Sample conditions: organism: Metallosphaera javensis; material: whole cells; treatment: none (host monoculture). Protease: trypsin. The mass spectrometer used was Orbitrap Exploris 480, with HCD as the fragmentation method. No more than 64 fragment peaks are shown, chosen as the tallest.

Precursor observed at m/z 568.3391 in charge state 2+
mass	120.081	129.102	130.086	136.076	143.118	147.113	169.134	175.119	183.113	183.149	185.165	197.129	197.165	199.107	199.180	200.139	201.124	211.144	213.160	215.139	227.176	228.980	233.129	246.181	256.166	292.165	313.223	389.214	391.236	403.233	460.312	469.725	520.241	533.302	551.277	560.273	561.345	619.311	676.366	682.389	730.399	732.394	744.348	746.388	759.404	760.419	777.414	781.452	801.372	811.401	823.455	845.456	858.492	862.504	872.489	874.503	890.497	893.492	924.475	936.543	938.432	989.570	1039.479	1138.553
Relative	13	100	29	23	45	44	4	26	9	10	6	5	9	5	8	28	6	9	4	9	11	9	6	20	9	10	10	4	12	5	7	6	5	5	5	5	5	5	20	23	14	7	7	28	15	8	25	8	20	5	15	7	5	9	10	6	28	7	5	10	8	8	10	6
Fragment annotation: 147.113 y1 +K, 246.181 y2 +V, 460.312 y4 +TL, 823.455 y7 +TFD, 936.543 y8 +I, 200.139 b2 +GK[Methyl], 313.223 b3 +I, 676.366 b6 +TFD, 777.414 b7 +T, 389.214 b7^2+, 890.497 b8 +L, 989.570 b9 +V, 129.102 y1-H2O, 130.086 y1-NH3, 183.113 b2-NH3, 759.404 b7-H2O, 872.489 b8-H2O, 862.504 a8, 120.081 imm. F
Peptide candidates:
* GK[Methyl]ITFDTLVK - good
Chemical formula: C53H90N12O15; Intensity explained: 48%; Cleavages seen: 6 of 9